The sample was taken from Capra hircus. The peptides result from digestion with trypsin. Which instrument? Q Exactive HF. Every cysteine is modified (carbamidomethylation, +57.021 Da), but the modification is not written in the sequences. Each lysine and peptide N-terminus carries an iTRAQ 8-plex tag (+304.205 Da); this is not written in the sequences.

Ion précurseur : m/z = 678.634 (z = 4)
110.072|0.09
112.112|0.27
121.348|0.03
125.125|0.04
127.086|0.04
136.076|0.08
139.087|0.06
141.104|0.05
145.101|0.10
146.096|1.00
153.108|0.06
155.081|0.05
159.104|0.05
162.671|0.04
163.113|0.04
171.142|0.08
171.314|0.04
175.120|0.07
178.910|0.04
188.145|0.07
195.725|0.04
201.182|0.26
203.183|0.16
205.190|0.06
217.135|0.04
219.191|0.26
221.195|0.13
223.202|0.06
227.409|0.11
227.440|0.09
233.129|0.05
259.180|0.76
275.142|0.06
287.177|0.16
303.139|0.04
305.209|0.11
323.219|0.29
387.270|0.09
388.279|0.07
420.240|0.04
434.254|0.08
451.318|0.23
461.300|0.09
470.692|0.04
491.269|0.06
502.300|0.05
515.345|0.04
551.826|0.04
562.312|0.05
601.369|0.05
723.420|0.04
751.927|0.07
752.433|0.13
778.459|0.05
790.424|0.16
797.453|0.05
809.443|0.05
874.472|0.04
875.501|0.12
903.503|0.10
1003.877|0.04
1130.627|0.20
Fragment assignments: y1 at 175.120; y3 at 387.270; y4 at 502.300; y6 at 778.459; y7 at 875.501; y10 at 1130.627; b1 at 434.254; b2 at 491.269; b3 at 562.312; b5 at 790.424; b6 at 903.503; imm(Y) at 136.076
Best candidate: EGADLLM(ox)VKPGTPYLDIVR (confidence 99%)
Molecular formula: C108[13C]14H203N29[15N]2O35S; Theoretical neutral mass: 2710.5189 Da; Matched intensity: 16%; Bond coverage: 11 of 18; Order not shown by the fragments: D4-L5, M7-K9, P10-T12, Y14-L15, I17-V18